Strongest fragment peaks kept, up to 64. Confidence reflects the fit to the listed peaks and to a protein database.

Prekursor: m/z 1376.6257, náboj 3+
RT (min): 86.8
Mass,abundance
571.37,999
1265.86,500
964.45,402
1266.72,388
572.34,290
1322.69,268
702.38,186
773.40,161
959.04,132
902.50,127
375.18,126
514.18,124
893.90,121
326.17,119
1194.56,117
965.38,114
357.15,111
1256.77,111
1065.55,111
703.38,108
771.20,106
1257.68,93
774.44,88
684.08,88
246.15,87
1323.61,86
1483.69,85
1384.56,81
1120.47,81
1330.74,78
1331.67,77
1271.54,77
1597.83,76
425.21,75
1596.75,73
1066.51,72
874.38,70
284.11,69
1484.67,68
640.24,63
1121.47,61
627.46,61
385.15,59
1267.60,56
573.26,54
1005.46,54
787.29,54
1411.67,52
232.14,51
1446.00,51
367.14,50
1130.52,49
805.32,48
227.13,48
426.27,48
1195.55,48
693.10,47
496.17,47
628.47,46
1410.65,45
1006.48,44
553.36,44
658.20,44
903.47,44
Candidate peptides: {"AAGTECLQASHCTLVLPEGTEGSFSIDSEEYEAMPVEVK": 0.90}
Molecular formula: C176H275N43O65S3 | Protein's organism: Mus musculus | Measured neutral mass: 4126.855 Da
Fragment assignments: 246.15 (y2), 375.18 (y3), 571.37 (y5), 702.38 (y6), 773.40 (y7), 902.50 (y8), 1065.55 (y9), 1194.56 (y10), 1323.61 (y11), 1410.65 (y12), 1265.86 (y23 2+), 357.15 (y3-H2O), 553.36 (y5-H2O), 1256.77 (y23-H2O 2+), 572.34 (y5 iso1), 703.38 (y6 iso1), 903.47 (y8 iso1), 1066.51 (y9 iso1), 1195.55 (y10 iso1)

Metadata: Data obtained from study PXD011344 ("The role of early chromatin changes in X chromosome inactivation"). The sample comes from Mus musculus. Sample conditions: strain: TX1072 female embryonic stem cell line or derived clone; material: embryonic stem cell nuclear extract; extract: anti-FLAG immunoprecipitation, on-bead digest. The enzyme used for digestion was trypsin. The instrument was Orbitrap Fusion, and the fragmentation method was HCD. Expect fragment mass errors of up to 0.5 m/z.